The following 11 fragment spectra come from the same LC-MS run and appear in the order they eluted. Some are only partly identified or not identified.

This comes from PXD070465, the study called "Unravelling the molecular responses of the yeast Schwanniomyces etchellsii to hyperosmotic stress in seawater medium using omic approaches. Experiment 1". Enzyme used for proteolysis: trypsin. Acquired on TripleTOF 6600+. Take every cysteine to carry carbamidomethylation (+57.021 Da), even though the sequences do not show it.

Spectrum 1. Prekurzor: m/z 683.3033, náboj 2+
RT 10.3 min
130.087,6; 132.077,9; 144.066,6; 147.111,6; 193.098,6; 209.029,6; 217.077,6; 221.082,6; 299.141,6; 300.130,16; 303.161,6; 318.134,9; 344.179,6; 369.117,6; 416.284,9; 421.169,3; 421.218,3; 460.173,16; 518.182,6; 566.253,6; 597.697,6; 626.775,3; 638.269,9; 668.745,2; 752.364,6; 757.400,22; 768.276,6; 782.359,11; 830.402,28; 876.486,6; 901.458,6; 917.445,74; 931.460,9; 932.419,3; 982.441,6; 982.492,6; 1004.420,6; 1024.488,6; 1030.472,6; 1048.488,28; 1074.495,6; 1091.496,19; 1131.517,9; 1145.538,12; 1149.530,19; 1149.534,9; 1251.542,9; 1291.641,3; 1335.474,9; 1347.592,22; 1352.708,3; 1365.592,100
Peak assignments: y1 +K = 147.111, y7 = 830.402, y8 +S = 917.445, y9 +M = 1048.488, y10 +T = 1149.530, b3 +DTT = 318.134, y1-NH3 = 130.087, y9-H2O = 1030.472, y10-H2O = 1131.517, y10-H2O++ = 566.253, b5-H2O = 518.182, b7-H2O = 768.276
Hits:
* DTTMSSYMSSKK - probable

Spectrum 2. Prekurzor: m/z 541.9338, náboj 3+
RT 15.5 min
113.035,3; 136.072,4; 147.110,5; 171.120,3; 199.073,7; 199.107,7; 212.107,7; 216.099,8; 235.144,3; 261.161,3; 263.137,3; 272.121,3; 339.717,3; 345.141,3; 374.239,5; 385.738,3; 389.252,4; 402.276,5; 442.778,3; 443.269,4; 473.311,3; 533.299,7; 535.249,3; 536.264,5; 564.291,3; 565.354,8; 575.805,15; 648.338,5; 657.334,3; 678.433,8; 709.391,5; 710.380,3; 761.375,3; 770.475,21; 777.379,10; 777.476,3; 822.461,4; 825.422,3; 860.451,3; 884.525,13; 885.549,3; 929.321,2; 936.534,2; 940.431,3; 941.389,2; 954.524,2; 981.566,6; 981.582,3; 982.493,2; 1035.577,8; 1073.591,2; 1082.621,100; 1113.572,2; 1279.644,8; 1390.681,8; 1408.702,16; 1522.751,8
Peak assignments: y3 +KVR = 402.276, y4 +Y = 565.354, y5 +L = 678.433, y5++ = 339.717, y6++ +V = 389.252, y8 +EE = 1035.577, y9++ +D = 575.805, y10 +E = 1279.644, y11 +E = 1408.702, y12 +N = 1522.751, b2 +TN = 216.099, b3 +E = 345.141, y11-H2O = 1390.681, b2-NH3 = 199.073, b8-NH3 = 929.321, prec-NH3+++ = 536.264
Hits:
* TNEEDEEVLYKVR - confident

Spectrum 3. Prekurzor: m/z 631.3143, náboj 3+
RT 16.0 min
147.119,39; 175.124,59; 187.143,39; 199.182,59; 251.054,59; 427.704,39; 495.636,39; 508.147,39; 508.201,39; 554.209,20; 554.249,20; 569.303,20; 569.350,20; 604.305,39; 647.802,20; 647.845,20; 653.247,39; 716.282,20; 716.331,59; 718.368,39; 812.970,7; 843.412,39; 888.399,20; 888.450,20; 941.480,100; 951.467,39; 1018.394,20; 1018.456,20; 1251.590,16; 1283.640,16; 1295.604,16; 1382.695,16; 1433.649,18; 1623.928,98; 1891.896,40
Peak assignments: y7++ = 427.704, y8 +P = 951.467, y11++ +LDD = 647.802, y12++ +H = 716.331, b8 = 941.480, a2 = 199.182
Hits:
* LLYAHLDDPHGQDIER - probable

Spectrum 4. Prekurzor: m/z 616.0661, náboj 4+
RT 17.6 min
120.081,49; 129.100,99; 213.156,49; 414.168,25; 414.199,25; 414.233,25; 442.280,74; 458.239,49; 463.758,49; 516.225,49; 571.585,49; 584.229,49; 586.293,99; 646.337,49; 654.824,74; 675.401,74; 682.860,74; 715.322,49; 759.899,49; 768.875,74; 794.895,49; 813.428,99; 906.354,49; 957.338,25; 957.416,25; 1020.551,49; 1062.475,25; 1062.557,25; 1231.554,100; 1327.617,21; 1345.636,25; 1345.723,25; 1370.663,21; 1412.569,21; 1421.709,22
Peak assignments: y6 = 675.401, y12 = 1421.709, b4 = 458.239, b5 +Q = 586.293, b7 +LN = 813.428, b8++ +L = 463.758
Hits:
* SRVDQLNLNLTDEQCKEVTAK - probable

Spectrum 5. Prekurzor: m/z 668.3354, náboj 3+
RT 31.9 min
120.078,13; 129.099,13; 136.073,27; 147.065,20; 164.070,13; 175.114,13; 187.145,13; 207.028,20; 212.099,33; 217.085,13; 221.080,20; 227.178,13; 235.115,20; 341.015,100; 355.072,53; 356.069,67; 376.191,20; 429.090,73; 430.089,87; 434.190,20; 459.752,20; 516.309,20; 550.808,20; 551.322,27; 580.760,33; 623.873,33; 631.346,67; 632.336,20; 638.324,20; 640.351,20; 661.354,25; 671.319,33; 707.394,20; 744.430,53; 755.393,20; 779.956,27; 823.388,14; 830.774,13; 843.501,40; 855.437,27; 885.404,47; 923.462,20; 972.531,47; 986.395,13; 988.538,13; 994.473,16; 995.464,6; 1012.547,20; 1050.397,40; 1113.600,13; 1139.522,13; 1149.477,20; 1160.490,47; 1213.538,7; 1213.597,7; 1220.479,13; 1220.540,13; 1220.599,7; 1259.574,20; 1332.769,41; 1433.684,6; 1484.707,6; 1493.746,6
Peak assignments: y4 = 516.309, y5 +D = 631.346, y6 +I = 744.430, y7 +V = 843.501, y8 +E = 972.531, y9++ +Q = 550.808, b12 = 1160.490, b13 +V = 1259.574, b10-H2O = 885.404
Hits:
* TPDLGGSSSTQEVIDDIIR - probable

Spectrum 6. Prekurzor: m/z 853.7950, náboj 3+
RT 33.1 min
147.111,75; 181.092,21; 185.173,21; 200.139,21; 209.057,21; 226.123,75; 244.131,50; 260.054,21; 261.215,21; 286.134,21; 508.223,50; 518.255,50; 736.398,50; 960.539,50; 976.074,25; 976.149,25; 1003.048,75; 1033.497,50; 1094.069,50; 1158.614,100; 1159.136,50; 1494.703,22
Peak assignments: y1 +K = 147.111, y8 = 960.539, y19++ = 1003.048, y22++ +PDV = 1158.614, b2 +DK = 244.131, b21++ = 1094.069, b2-H2O = 226.123
Hits:
* DKPDVDGFLVGGASLKPEFVDIIK - possible

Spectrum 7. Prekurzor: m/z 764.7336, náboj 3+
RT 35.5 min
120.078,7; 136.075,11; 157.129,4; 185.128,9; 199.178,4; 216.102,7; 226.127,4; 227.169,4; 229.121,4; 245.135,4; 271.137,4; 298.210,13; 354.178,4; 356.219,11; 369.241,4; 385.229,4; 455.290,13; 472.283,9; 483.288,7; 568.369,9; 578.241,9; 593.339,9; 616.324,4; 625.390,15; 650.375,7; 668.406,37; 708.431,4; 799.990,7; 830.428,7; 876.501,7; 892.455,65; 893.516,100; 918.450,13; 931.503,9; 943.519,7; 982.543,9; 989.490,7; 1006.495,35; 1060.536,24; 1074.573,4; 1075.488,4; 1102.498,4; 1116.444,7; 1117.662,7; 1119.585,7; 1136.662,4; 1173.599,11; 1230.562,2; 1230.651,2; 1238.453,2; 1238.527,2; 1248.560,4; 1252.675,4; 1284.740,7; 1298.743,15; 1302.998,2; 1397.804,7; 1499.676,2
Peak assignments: y5 = 593.339, y8 +PSD = 892.455, y9 +N = 1006.495, y10 +L = 1119.585, b2 +AI = 185.128, b3 +L = 298.210, b5 +AN = 483.288, b9 = 931.503, b10 +E = 1060.536, b11 +I = 1173.599, y18-NH3++ = 989.490, int(EIL) = 356.219, int(PSTYE) = 578.241, imm(F) = 120.078, imm(Y) = 136.075
Hits:
* AILANPSTYEILNPSDFGLTR - probable

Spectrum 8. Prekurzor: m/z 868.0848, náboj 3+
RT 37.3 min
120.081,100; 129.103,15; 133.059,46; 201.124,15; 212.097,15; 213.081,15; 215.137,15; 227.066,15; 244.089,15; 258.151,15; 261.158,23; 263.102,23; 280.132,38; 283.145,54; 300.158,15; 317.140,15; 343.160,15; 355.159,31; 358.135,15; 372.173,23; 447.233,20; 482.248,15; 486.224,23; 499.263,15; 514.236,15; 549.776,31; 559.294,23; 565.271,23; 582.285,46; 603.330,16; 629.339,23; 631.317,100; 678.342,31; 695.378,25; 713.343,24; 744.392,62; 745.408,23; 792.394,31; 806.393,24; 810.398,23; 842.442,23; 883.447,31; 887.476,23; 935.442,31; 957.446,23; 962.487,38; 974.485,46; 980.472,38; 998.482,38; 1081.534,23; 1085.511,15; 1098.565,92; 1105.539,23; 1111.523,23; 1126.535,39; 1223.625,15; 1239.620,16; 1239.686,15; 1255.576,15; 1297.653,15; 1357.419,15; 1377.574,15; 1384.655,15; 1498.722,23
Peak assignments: y1 +N = 133.059, y2 +F = 280.132, y7 = 806.393, y9 +PA = 974.485, y10 +M = 1105.539, b3 +EIE = 372.173, b6 +KFY = 810.398, b8 +ST = 998.482, b9 +Q = 1126.535, b10 +I = 1239.620, y2-NH3 = 263.102, y9-NH3 = 957.446, b5-H2O = 629.339, b6-H2O = 792.394, b8-H2O = 980.472, a2 = 215.137, int(PANIGE) = 582.285, imm(F) = 120.081
Hits:
* EIEKFYSTQIEEMPANIGELFN - probable

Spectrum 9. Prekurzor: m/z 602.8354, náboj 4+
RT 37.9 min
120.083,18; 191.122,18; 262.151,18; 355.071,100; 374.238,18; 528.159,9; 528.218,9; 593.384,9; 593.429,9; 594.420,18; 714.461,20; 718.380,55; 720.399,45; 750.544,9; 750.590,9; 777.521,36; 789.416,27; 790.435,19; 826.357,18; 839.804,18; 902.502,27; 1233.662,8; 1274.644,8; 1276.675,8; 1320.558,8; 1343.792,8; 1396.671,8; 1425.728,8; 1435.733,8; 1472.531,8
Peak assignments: y3 +LNK = 374.238, y6 +ACI = 718.380, y7 +A = 789.416, y8 +L = 902.502, b7 = 777.521
Hits:
* RPLLILAEDIDGEALAACILNK - probable

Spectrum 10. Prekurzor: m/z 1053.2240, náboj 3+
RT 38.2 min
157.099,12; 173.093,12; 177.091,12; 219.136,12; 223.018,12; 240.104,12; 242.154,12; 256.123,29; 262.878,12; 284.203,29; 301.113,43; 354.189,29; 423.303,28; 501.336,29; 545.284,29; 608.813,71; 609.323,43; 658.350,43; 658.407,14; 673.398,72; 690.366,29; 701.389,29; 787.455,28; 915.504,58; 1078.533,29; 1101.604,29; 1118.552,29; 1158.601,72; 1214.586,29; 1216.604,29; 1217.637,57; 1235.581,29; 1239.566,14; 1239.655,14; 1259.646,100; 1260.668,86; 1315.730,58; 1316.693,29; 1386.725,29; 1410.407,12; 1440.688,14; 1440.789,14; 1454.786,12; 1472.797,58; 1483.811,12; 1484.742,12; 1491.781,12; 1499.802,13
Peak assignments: y5 = 501.336, y7 +GD = 673.398, y9 +EL = 915.504, y10 +W = 1101.604, y11 +G = 1158.601, y12 +T = 1259.646, y14 +NV = 1472.797, b4 = 423.303, b13 = 1216.604, b13++ = 608.813, b14++ +V = 658.350, b15 +A = 1386.725, b16 +I = 1499.802, y14-H2O = 1454.786, int(GEN) = 301.113
Hits:
* LPLVGGHEGAGEVVAIGENVTGWELGDLAGIK - probable

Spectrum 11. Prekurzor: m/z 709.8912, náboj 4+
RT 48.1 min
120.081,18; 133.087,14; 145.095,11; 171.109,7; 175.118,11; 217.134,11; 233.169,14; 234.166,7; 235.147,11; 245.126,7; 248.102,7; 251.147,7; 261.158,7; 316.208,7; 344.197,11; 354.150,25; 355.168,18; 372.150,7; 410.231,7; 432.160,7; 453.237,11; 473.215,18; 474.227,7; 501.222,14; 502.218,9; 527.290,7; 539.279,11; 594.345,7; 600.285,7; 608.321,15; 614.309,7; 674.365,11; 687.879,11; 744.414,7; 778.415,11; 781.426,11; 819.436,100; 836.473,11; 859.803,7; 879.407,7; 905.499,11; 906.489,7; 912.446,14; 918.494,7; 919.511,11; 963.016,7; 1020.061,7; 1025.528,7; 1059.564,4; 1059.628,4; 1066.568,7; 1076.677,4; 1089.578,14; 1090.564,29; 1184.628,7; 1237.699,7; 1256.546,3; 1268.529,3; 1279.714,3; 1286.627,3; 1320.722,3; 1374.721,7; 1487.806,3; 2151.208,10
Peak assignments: y1 +R = 175.118, y5 = 608.321, y8 +PVT = 905.499, y8++ = 453.237, y10 +PS = 1089.578, y17++ = 963.016, y19 +LL = 2151.208, b2 +FL = 261.158, y11-H2O = 1184.628, y24-H2O++ = 1279.714, b8-H2O = 781.426, a2 = 233.169, int(PAADAL) = 539.279, imm(F) = 120.081
Hits:
* FLPAADALLEMIVLHLPSPVTAQAYR - probable